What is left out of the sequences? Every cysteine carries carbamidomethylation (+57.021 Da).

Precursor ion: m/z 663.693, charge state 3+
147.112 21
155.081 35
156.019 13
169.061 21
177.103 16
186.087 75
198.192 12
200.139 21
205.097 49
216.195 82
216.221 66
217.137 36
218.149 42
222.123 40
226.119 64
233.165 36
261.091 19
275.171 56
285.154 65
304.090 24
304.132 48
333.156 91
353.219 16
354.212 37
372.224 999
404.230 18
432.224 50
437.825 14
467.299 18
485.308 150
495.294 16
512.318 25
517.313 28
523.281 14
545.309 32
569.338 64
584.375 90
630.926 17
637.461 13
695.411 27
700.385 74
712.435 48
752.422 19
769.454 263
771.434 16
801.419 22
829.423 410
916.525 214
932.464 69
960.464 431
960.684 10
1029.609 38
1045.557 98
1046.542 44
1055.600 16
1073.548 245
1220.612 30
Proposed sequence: RLLEGMEMIFGQVIPGAK (prob. 99%)
Mods: none; Elemental formula: C89H149N23O24S2; Theoretical neutral mass: 1988.0587 Da; Matched intensity: 85%; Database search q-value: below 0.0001
Identified fragments:
147.112	y1
155.081	PG internal
177.103	FG-CO internal
186.087	GQ internal
200.139	y2-H2O
205.097	FG internal
218.149	y2
226.119	PGA internal
261.091	ME internal
275.171	y3
285.154	GQV internal
333.156	FGQ internal
354.212	y4-H2O
372.224	y4
432.224	FGQV internal
485.308	y5
495.294	b4-NH3
512.318	b4
569.338	b5
584.375	y6
695.411	y7-NH3
700.385	b6
712.435	y7
769.454	y8
829.423	b7
916.525	y9
932.464	a8
960.464	b8
1029.609	y10
1045.557	a9
1073.548	b9
1220.612	b10

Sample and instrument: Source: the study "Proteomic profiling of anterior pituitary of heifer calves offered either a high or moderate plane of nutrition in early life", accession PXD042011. Biological source: Bos taurus. Recorded for this sample: material: anterior pituitary; treatment: high plane of nutrition; time: 21 weeks of age. Digested with trypsin. Fragmentation was carried out by HCD, with Q Exactive HF as the instrument.